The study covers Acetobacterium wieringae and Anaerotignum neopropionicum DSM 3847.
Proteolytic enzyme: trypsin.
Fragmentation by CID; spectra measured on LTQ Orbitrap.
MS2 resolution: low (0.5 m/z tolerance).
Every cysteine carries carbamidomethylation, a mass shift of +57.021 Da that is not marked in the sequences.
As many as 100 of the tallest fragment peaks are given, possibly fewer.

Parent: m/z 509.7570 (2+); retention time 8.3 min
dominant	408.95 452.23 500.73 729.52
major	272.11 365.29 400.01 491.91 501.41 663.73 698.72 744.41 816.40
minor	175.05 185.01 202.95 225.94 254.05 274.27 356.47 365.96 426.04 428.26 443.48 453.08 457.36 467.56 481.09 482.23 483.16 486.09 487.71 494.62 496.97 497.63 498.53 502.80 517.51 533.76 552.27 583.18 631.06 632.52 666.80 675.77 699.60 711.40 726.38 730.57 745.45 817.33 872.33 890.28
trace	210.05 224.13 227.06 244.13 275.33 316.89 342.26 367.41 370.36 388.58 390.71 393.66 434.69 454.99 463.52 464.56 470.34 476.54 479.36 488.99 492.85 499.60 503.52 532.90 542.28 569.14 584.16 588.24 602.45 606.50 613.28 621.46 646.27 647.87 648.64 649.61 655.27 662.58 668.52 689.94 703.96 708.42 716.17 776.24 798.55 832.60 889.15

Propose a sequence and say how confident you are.
DSSPDEIKK
Confidence in the match: secure, 99%

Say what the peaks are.
185.01	b2-18
272.11	b3-18
365.29	y6^2
400.01	y7-18^2
408.95	y7^2
452.23	y8^2
500.73	p-18^2
517.51	y4
613.28	b6-18
632.52	y5
726.38	b7-18
729.52	y6
730.57	y6 isotope
744.41	b7
745.45	b7 isotope
798.55	y7-18
816.40	y7
817.33	y7 isotope

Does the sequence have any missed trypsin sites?
Missed sites: 1, after K8.

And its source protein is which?
Chaperone protein DnaJ (dnaJ, A0ABY6HJB6, Acetobacterium wieringae), residues 16 to 24 (shared; other genes: 1).

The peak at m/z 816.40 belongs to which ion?
It is y7 at m/z 816.40: the last 7 residues (SPDEIKK), charge 1+.

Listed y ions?
y4, y5, y6, y7 and y8.